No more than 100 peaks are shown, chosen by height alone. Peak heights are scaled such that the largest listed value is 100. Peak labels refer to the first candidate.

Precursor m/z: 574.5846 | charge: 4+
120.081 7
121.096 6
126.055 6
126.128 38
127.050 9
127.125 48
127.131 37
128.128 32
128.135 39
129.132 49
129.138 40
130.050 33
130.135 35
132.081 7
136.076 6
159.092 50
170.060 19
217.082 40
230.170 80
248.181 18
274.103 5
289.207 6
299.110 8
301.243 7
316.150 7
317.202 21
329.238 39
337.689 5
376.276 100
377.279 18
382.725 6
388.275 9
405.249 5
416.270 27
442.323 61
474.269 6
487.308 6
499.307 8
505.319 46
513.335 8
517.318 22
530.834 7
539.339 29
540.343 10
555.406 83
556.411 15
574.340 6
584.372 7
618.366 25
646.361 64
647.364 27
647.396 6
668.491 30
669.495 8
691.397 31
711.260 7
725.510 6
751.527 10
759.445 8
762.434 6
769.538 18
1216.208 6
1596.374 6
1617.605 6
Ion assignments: y1+ +K(+229.16) (376.276), y2+ +E (505.319), y3+ +W (691.397), y4+ +A (762.434), b1+ +(+229.16)-V (329.238), b2+ +I (442.323), b3+ +L (555.406), b4+ +I (668.491), b5+ +T (769.538), y2-H2O+ (487.308), y3-NH3++ (337.689), b5-H2O+ (751.527), a1+ (301.243), internal PPPL (405.249), Imm-W (159.092), cleaved tag (230.170), tag reporter (126.128), tag reporter (127.125), tag reporter (127.131), tag reporter (128.128), tag reporter (128.135), tag reporter (129.132), tag reporter (129.138), tag reporter (130.135), y1+ 13C (377.279), b3+ 13C (556.411), b4+ 13C (669.495)
Best match: (+229.16)-VILITPPPLC(+57.02)EAAWEK(+229.16) [99%]
PTMs: a TMT 6/10/11-plex tag on the N-terminus, carbamidomethylation on C10 and a TMT 6/10/11-plex tag on K16
Formula: C102[13C]8H177N21[15N]2O27S
Monoisotopic mass: 2294.3114 Da
Mass error: -0.9 ppm
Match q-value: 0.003
From protein: Isoamyl acetate-hydrolyzing esterase 1 homolog (Iah1, Q9DB29)
Position in protein: 128-143
Protein's organism: Mus musculus
Observed mass: 2294.309 Da
Residues the ladder does not order: P6-A12

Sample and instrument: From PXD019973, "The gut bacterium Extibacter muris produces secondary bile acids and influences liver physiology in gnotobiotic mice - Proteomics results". Species of origin: Mus musculus. Recorded for this sample: material: liver. Protein digestion was performed with trypsin. Spectra from Q Exactive HF.